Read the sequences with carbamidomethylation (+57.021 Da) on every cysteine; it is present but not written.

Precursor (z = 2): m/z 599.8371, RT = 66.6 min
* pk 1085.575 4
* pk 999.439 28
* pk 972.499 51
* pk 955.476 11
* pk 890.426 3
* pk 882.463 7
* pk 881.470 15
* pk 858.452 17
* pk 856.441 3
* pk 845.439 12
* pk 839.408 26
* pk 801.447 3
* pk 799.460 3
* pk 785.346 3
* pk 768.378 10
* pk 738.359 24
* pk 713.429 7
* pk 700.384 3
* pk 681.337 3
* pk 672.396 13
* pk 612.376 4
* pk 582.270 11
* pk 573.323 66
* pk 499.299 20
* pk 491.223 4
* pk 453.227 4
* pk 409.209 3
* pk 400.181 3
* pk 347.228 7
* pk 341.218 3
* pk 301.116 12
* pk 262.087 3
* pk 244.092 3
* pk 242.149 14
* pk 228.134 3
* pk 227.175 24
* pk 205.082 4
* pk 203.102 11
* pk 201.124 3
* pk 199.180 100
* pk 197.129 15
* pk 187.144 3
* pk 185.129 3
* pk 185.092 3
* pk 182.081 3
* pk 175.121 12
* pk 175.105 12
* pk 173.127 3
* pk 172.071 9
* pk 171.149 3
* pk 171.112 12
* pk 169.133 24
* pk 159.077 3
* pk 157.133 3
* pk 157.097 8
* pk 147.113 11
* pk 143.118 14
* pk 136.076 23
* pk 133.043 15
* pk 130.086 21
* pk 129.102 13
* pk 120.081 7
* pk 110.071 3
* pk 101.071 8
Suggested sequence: IINGEVPESLK, 99%
Modified residues: none
Chemical formula: C53H91N13O18
Monoisotopic mass: 1197.6605 Da
Precursor error: -0.7 ppm
Cleavages seen: 7 of 10
Observed mass: 1197.660 Da
Assigned peaks:
ion	m/z
a2	199.180
y5	573.323
y9	972.499
b2	227.175
internal VP-CO	169.133
y1-NH3	130.086
y8	858.452
internal VP	197.129
y6	672.396
y1-H2O	129.102
internal NGE	301.116
y1	147.113
y9-NH3	955.476
internal NG	172.071
y3	347.228
y10	1085.575
internal IN	228.134
internal NGEV	400.181
b3	341.218
internal SL	201.124
internal SL-CO	173.127

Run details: Enzymatic digestion was performed using trypsin. These are HCD spectra acquired on Q Exactive HF.